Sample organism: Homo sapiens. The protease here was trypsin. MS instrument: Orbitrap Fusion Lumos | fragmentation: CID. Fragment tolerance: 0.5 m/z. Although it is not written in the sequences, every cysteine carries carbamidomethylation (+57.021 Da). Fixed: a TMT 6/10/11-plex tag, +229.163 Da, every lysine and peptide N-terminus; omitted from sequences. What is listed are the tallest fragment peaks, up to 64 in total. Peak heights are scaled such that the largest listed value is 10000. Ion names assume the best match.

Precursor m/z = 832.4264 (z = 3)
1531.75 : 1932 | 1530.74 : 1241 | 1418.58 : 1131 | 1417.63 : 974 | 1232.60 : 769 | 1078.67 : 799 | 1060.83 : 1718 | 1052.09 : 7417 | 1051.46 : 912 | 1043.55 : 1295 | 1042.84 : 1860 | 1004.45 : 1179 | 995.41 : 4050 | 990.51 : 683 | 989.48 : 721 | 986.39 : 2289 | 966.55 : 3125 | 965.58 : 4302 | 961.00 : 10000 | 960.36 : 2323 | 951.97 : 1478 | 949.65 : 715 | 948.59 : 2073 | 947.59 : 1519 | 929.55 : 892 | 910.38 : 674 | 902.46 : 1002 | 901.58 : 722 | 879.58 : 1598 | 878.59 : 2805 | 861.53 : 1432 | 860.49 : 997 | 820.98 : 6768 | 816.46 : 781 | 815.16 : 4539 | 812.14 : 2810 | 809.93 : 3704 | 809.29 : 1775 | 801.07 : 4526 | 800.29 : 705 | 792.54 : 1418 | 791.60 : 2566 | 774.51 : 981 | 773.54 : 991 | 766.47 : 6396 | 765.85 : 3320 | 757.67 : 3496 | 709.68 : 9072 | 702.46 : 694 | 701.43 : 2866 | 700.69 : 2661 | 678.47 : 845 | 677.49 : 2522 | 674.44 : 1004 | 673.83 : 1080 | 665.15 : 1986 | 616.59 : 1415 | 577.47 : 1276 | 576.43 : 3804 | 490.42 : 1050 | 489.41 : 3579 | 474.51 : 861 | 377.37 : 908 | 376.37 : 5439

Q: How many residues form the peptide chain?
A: Peptide length = 20 residues.

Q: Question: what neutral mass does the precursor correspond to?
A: (m/z − 1.00728) × 3 = 2494.257 Da.

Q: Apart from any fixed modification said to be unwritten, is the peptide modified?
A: Negative.

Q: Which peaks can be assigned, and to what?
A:
376.37  y1 +K
489.41  y2 +L
576.43  y3 +S
677.49  y4 +T
791.60  y5 +N
878.59  y6 +S
965.58  y7 +S
1078.67  y8 +L
701.43  b5
902.46  b7 +NS
989.48  b8 +S
616.59  b10++ +NQ
673.83  b11++ +D
1417.63  b12 +A
709.68  b12++
1530.74  b13 +L
765.85  b13++
809.29  b14++ +S
910.38  b16++ +SN
960.36  b17++ +T
1004.45  b18++ +S
1060.83  b19++ +L
773.54  y5-H2O
860.49  y6-H2O
861.53  y6-NH3
947.59  y7-H2O
948.59  y7-NH3
800.29  b14-H2O++
377.37  y1 isotope
490.42  y2 isotope
577.47  y3 isotope
678.47  y4 isotope
702.46  b5 isotope
792.54  y5 isotope
879.58  y6 isotope
949.65  y7-NH3 isotope
966.55  y7 isotope

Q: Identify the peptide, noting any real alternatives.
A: PSDTANSSNQDALSSNTSLK
Confidence in the match: firm, 99%
Next best: n/a

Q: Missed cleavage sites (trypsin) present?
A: None.